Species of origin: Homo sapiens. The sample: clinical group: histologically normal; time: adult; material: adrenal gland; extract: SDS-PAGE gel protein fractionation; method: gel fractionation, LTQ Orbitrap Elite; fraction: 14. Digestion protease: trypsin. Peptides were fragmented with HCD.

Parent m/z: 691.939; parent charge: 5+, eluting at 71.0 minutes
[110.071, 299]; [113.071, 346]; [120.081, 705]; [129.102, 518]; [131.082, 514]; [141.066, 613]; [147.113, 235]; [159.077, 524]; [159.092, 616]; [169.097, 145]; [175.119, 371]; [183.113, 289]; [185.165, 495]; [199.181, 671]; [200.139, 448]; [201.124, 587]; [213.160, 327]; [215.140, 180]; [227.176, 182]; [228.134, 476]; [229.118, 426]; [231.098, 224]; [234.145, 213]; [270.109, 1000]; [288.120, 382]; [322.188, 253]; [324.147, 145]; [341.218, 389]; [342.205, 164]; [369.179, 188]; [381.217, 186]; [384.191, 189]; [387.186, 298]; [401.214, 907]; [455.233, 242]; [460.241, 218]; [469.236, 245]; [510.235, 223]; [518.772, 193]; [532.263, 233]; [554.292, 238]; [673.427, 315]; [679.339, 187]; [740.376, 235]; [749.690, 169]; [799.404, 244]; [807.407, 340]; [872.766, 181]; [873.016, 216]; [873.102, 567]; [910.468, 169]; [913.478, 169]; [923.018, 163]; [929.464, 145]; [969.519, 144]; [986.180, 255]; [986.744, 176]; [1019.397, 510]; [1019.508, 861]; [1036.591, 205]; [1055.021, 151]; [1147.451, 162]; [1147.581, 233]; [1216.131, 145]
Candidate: GTEVIIN[+0.9840]LWALHHNEKEWHQPDQFMPER (doubtful); alternatively GTEVIINLWALHHN[+0.9840]EKEWHQPDQFMPER (doubtful); alternatively GTEVIINLWALHHNEKEWHQ[+0.9840]PDQFMPER (doubtful)
Too few site-determining ions to place the modification firmly.
From protein: Steroid 17-alpha-hydroxylase/17,20 lyase (CYP17A1, P05093) | Observed mass: 3454.659 Da
Peak annotations under the best match: {"H immonium": 110.071, "F immonium": 120.081, "a2": 131.082, "b2-H2O": 141.066, "b2": 159.077, "W immonium": 159.092, "y1": 175.119, "b3-H2O": 270.109, "b3": 288.120, "internal ALH": 322.188, "internal EVI": 342.205, "b4-H2O": 369.179, "y3-NH3": 384.191, "b4": 387.186, "y3": 401.214, "y8++": 510.235}